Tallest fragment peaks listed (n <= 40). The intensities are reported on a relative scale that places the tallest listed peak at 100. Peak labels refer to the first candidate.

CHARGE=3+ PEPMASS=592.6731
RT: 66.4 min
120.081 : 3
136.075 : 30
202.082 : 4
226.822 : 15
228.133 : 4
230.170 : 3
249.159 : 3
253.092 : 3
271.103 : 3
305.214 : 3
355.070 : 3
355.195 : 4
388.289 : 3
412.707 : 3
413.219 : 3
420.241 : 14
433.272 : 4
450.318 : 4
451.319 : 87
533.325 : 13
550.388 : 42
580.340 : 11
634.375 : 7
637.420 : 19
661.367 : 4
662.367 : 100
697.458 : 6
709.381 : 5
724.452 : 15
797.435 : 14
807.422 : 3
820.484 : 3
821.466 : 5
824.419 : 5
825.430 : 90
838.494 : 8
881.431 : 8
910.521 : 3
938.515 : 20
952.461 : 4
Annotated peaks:
ion	m/z
Imm-Y	136.075
NS internal	202.082
LN internal	228.133
tag ion	305.214
b1	420.241
y1	451.319
b2	533.325
y2	550.388
a3	634.375
y3	637.420
b3	662.367
y4	724.452
a4	797.435
b4-H2O	807.422
y5-H2O	820.484
y5-NH3	821.466
b4	825.430
y5	838.494
a5	910.521
b5	938.515
Potential peptides:
1. [TMTpro]-DLEYLNSSVK[TMTpro] [very strong]
Modified residues: a TMTpro tag on the N-terminus and a TMTpro tag on K10 | Calculated monoisotopic mass: 1774.9962 Da | Share of listed intensity explained: 83% | Bond coverage: 9 of 9 | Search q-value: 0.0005 | Measured neutral mass: 1774.997 Da | Order not fixed by the main ion series: none

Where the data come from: Digestion protease: trypsin. Mass spectrometer used: Orbitrap Fusion Lumos.